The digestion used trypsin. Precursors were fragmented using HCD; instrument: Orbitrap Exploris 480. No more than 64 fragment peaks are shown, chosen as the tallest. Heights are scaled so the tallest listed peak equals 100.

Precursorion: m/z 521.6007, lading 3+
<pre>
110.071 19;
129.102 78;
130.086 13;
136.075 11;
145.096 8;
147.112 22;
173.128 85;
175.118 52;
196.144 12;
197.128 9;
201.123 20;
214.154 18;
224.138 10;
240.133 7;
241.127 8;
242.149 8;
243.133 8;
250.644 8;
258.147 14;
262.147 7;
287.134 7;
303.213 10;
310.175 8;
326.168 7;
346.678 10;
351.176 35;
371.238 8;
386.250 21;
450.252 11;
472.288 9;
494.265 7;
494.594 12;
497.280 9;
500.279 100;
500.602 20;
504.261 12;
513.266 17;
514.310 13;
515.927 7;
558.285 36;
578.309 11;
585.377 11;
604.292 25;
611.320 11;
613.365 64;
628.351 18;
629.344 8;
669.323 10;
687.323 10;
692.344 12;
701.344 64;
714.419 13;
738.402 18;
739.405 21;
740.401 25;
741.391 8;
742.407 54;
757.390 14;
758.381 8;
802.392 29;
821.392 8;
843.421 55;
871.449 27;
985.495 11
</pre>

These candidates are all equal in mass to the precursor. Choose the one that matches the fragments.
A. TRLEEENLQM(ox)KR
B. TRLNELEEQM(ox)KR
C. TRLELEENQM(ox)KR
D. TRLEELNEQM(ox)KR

C, namely TRLELEENQM(ox)KR.

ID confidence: 0.99
Peak annotations: y1 = 175.118 | b2-NH3 = 241.127 | b4^2 = 250.644 | y2 = 303.213 | y5^2 = 346.678 | b3 = 371.238 | y3-CH4SO = 386.250 | y3 = 450.252 | a4 = 472.288 | b4 = 500.279 | y4-CH4SO = 514.310 | prec-NH3^3 = 515.927 | y4 = 578.309 | b5 = 613.365 | y5-CH4SO = 628.351 | y5 = 692.344 | b6 = 742.407 | y6-CH4SO = 757.390 | y6 = 821.392 | b7 = 871.449 | b8 = 985.495